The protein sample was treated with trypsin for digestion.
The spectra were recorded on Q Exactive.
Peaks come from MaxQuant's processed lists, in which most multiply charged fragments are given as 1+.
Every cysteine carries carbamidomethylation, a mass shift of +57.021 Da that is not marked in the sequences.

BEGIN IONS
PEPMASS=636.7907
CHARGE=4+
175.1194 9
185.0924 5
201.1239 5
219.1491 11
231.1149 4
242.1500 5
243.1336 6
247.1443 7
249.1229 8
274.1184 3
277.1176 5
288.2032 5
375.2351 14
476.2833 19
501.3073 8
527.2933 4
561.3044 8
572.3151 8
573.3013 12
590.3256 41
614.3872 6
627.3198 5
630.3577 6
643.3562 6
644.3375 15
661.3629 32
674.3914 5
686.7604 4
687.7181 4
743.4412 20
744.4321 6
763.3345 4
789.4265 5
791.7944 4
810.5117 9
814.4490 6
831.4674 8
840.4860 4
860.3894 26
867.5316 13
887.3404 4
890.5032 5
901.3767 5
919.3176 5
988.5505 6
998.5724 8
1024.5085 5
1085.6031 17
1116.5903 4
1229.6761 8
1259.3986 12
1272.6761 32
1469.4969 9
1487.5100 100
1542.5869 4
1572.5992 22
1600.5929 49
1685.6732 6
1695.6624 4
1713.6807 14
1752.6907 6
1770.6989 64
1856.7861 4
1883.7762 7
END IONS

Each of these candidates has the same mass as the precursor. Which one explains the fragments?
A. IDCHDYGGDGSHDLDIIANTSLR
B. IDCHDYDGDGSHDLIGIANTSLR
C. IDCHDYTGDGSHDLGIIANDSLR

B fits best. Matches among the b and y ions: 9 for A, 13 for B and 3 for C.

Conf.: confident
Peak annotations: 175.12 [y1]; 201.12 [a2]; 242.15 [GIA internal]; 288.20 [y2]; 375.24 [y3]; 476.28 [y4]; 572.32 [y5-H2O]; 573.30 [y5-NH3]; 590.33 [y5]; 643.36 [y6-H2O]; 644.34 [y6-NH3]; 661.36 [y6]; 791.79 [b14-H2O++]; 814.45 [y8-NH3]; 831.47 [y8]; 919.32 [b7]; 1469.50 [b13-H2O]; 1487.51 [b13]; 1572.60 [a14]; 1600.59 [b14]; 1695.66 [b15-H2O]; 1713.68 [b15]; 1752.69 [b16-H2O]; 1770.70 [b16]; 1883.78 [b17]